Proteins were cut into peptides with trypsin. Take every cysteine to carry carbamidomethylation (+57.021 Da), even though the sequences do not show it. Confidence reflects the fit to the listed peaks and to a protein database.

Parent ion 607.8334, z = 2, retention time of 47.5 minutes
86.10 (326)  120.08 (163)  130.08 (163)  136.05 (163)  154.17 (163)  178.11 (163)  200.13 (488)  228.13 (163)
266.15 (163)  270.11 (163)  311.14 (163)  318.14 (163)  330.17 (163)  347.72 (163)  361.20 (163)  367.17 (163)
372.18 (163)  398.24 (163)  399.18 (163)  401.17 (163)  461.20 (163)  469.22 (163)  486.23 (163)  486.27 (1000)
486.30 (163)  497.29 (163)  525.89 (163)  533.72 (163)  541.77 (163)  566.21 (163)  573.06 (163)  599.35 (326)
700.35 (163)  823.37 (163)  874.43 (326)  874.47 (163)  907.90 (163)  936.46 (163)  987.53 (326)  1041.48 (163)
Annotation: 486.27 (y4), 86.10 (imm(L/I)), 599.35 (y5), 874.43 (y8), 987.53 (y9), 228.13 (b2), 372.18 (y3-NH3), 398.24 (b4)
Possible peptides:
1) NLIGSMLPNQK: 98%
Molecular formula: C52H91N15O16S
Calculated monoisotopic mass: 1213.6489 Da
Precursor mass error: +2.8 ppm
Matched intensity: 34%
Bonds covered: 5 of 10
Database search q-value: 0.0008
Protein match: HtrA (htrA, A0A5P6A791)
Protein's organism: Helicobacter pylori
Observed mass: 1213.652 Da
Order not shown by the fragments: N1-L2, S5-M6, P8-K11